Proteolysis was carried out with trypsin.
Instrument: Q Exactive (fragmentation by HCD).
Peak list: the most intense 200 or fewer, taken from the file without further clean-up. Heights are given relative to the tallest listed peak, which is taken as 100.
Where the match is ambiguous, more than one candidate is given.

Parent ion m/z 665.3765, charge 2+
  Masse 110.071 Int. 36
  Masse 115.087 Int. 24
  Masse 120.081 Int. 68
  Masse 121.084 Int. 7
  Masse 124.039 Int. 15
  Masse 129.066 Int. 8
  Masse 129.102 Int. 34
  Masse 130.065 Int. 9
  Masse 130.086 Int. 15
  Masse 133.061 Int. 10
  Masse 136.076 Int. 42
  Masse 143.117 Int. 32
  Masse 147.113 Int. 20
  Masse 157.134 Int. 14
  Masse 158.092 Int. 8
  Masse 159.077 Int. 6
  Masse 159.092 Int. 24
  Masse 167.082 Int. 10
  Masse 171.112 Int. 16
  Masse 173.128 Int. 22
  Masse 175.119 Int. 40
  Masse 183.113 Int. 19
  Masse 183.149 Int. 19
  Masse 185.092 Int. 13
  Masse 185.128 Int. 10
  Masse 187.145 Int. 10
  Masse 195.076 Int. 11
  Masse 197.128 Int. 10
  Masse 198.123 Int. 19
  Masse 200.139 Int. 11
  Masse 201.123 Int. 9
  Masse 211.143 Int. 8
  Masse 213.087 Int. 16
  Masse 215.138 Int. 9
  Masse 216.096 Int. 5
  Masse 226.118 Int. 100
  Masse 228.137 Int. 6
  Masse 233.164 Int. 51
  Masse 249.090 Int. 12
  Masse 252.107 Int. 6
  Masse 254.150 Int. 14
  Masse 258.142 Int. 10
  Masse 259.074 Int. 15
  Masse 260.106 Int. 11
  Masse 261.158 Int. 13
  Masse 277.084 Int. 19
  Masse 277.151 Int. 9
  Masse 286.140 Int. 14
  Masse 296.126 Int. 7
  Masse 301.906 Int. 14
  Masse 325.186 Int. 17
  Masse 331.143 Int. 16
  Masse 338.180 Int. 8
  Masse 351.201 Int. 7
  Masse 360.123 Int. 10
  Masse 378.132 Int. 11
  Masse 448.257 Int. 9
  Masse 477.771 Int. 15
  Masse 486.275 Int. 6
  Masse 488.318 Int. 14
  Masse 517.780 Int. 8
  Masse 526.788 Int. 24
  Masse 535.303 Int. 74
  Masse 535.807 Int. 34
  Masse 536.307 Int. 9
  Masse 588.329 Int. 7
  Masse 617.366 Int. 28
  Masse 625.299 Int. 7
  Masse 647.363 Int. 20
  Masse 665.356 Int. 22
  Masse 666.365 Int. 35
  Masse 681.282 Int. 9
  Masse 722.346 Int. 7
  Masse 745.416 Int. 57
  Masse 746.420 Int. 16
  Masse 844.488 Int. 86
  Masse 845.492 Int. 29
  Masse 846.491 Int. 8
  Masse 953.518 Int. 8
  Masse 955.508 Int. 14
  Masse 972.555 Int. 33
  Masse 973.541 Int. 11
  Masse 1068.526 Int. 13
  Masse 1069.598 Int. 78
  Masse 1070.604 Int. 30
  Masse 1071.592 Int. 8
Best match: LFPQVQETLVR
Match confidence: very likely, 90%
Competing matches: none
Mods: none
Explained intensity: 44%
Backbone bonds with an ion: 7 of 10
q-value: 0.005
Ions assigned: 120.08 = imm. F, 121.08 = imm. F iso1, 158.09 = y1-NH3, 175.12 = y1, 233.16 = a2, 261.16 = b2, 325.19 = int PQV, 477.77 = y8-H2O(2+), 486.28 = b4, 488.32 = y4, 526.79 = y9-NH3(2+), 535.30 = y9(2+), 535.81 = y9(2+) iso1, 536.31 = y9(2+) iso2, 617.37 = y5, 745.42 = y6, 746.42 = y6 iso1, 844.49 = y7, 845.49 = y7 iso1, 846.49 = y7 iso2, 955.51 = y8-NH3, 972.56 = y8, 1069.60 = y9, 1070.60 = y9 iso1